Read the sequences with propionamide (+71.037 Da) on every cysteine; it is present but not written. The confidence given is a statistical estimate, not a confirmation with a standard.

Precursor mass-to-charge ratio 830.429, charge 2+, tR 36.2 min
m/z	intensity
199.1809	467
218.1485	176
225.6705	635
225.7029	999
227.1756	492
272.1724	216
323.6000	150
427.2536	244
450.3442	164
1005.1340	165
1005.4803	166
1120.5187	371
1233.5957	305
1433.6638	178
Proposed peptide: LLEALDDMLAQ[+0.9840]DIAK
Estimated confidence: more likely than not, 80%
Also possible: none close
Labelled peaks:
218.15  y2
1005.48  y9
1120.52  y10
1233.60  y11
1433.66  y13
227.18  b2
427.25  b4
199.18  a2

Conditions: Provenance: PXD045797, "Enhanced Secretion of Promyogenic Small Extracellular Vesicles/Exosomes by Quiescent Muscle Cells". Sample from Mus musculus. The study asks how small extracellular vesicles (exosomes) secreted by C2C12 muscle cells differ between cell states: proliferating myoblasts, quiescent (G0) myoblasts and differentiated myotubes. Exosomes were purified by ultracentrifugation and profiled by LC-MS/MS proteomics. Conditions of this sample: strain: C2C12A2 myoblast subclone; material: small extracellular vesicles (exosomes) from culture supernatant; extract: ultracentrifugation exosome pellet, SDS-PAGE in-gel trypsin digest. Proteins were digested with trypsin. Acquired on Orbitrap Exploris 240 with HCD.